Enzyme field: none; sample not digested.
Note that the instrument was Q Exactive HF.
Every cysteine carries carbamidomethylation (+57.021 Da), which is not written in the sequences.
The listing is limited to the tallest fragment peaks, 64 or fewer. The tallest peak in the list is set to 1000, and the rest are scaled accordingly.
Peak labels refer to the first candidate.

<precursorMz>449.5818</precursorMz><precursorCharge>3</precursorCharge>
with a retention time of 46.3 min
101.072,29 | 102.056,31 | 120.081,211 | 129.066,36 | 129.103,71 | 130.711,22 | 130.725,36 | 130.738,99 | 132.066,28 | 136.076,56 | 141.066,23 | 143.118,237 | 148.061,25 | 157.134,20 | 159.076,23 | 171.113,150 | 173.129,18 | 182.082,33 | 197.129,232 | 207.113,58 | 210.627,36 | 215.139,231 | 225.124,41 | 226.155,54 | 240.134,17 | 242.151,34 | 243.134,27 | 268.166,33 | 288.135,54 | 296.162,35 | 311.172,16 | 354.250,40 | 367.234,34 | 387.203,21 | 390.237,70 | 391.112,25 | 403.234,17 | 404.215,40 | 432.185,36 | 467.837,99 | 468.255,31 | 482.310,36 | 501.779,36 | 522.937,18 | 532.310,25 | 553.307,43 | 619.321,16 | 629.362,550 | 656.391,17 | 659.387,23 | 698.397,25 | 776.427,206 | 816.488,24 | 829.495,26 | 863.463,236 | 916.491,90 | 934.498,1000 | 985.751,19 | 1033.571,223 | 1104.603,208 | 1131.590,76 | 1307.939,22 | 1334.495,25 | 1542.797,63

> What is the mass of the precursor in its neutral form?
The expression (m/z − 1.00728) × 3 evaluates to 1345.724 Da.

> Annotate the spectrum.
y1 +E: 148.061
y3 +KQ: 404.215
y4 +K: 532.310
y5 +P: 629.362
y6 +F: 776.427
y7 +S: 863.463
y8 +A: 934.498
y9 +V: 1033.571
y10 +A: 1104.603
b2 +EL: 243.134
y8-H2O: 916.491
b2-H2O: 225.124
b3-H2O: 296.162
a1: 102.056
a2: 215.139
internal AS-H2O: 141.066
internal AV-CO: 143.118
internal AS: 159.076
internal AV: 171.113
internal PK: 226.155
internal AVA: 242.151
internal PKK: 354.250
internal PKKQ: 482.310
immonium Q: 101.072
immonium F: 120.081

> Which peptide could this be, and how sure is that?
ELAVASFPKKQE (confidence 0.99)

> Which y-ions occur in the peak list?
y1, y3, y4, y5, y6, y7, y8, y9 and y10.